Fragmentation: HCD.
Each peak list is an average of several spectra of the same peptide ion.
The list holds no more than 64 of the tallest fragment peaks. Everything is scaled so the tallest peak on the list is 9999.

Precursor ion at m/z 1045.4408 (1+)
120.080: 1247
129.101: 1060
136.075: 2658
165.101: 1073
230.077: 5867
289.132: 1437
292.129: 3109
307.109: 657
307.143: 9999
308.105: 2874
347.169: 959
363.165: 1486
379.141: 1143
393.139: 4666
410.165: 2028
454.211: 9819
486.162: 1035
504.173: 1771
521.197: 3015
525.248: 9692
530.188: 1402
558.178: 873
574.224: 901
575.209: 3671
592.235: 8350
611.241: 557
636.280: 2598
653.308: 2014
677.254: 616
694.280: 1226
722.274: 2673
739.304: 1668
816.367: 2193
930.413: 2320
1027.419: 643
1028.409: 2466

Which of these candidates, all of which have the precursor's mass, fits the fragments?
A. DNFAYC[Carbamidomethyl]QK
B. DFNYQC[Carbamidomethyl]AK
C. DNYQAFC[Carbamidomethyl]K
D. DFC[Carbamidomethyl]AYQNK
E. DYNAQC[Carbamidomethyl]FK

C

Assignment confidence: 99%
Fragment matches:
y2 307.143
y3 454.211
y4 525.248
y5 653.308
y6 816.367
y7 930.413
b2 230.077
b3 393.139
b4 521.197
b5 592.235
b6 739.304
y1-H2O 129.101
y2-H2O 289.132
y5-NH3 636.280
b4-NH3 504.173
b5-H2O 574.224
b5-NH3 575.209
b6-NH3 722.274
p-H2O 1027.419
p-NH3 1028.409
int. YQ 292.129
int. FC[Carbamidomethyl] 308.105
int. QAF 347.169
int. YQA 363.165
int. AFC[Carbamidomethyl] 379.141
immonium F 120.080
immonium Y 136.075